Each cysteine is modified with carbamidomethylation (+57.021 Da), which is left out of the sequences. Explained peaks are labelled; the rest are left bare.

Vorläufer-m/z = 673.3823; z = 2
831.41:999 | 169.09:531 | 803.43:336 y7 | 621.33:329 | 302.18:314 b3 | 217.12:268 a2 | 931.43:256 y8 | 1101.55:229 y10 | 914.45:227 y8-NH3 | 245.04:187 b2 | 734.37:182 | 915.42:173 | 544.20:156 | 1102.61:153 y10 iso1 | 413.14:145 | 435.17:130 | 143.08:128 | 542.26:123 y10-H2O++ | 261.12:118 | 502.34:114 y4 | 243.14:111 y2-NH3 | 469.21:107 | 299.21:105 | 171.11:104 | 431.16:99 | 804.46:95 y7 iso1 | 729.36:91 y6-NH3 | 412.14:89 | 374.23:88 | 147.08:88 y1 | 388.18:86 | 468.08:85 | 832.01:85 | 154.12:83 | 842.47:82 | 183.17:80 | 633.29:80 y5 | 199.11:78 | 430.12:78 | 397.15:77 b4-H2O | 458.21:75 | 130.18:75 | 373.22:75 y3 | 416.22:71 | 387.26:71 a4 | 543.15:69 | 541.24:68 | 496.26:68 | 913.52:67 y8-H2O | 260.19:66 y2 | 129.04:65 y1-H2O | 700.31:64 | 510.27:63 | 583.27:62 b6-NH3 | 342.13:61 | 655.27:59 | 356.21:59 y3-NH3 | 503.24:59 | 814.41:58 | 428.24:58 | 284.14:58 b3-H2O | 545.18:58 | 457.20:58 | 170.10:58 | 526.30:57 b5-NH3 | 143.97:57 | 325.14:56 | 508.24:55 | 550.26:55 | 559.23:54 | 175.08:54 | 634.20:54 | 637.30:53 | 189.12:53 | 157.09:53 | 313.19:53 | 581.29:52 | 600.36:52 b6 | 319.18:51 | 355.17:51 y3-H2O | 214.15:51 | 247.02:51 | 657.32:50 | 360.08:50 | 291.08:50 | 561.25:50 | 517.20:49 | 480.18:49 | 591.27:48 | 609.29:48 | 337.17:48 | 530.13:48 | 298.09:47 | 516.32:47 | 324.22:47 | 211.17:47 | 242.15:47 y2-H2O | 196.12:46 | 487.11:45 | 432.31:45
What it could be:
* LMGIQGLMELIK - 99%
Chemical formula: C60H108N14O16S2; Calculated monoisotopic mass: 1344.7509 Da; Mass error: -0.6 ppm; Share of listed intensity explained: 34%; Cleavages seen: 10 of 11; Neutral mass: 1344.750 Da; Order not fixed by the main ion series: L1-M2

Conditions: The sample was prepared from Trichodesmium erythraeum IMS101. Digest: trypsin. Instrument used: Orbitrap Fusion. Fragments were measured at unit resolution, so match them within 0.5 m/z.